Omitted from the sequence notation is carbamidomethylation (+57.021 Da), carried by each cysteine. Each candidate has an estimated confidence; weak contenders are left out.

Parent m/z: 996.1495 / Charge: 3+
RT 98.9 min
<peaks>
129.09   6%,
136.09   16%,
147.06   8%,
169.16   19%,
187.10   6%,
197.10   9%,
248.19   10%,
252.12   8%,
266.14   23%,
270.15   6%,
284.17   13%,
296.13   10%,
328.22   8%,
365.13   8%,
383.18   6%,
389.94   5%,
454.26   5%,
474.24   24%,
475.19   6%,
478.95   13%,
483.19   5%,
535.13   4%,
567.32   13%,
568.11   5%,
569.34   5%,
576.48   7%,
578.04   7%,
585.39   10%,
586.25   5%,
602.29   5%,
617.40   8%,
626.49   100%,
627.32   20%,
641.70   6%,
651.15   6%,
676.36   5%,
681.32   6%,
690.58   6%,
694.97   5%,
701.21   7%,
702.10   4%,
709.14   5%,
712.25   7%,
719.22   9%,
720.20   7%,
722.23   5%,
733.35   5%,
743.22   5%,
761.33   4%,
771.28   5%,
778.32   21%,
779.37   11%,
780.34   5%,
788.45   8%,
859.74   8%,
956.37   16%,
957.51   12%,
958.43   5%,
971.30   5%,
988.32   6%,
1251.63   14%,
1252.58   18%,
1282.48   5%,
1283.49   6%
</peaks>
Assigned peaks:
* 147.06 = y1
* 248.19 = y2
* 474.24 = y4
* 602.29 = y5
* 788.45 = y6
* 478.95 = y8(2+)
* 1251.63 = y11
* 626.49 = y11(2+)
* 187.10 = b2
* 252.12 = b5(2+)
* 296.13 = b6(2+)
* 719.22 = b7
* 988.32 = b10
* 1282.48 = b12
* 129.09 = y1-H2O
* 701.21 = b7-H2O
* 567.32 = b11-H2O(2+)
* 956.37 = y8 or b19-H2O(2+)
* 136.09 = imm. Y
Peptide call: GEMKGSEPATYMPVSVAPPTPAWQPETK (prob. 99%)
Modifications: none; Chemical formula: C133H204N32O42S2; Monoisotopic mass: 2985.4252 Da; Protein: La-related protein 1 (Larp1, Q6ZQ58); Location: 259-286; Taxon: Mus musculus; Neutral mass: 2985.427 Da

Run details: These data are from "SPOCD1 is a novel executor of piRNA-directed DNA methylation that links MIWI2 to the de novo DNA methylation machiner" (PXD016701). The biological source of the sample is Mus musculus. The study asks how the piRNA-guided protein MIWI2 directs de novo DNA methylation of young transposable elements in male foetal germ cells. Anti-HA affinity purifications from foetal testes of mice carrying HA-tagged SPOCD1 were compared with the same purification from wild-type testes to find SPOCD1-associated proteins, with lysates treated with benzonase. Sample details: material: foetal testis; time: embryonic day 16.5; genotype: Spocd1 HA-tagged (Spocd1HA/+); treatment: benzonase; extract: anti-HA immunoprecipitation. Proteins were subjected to digestion with trypsin. Spectra were recorded on Orbitrap Fusion Lumos using HCD fragmentation. Fragment tolerance: 0.5 m/z.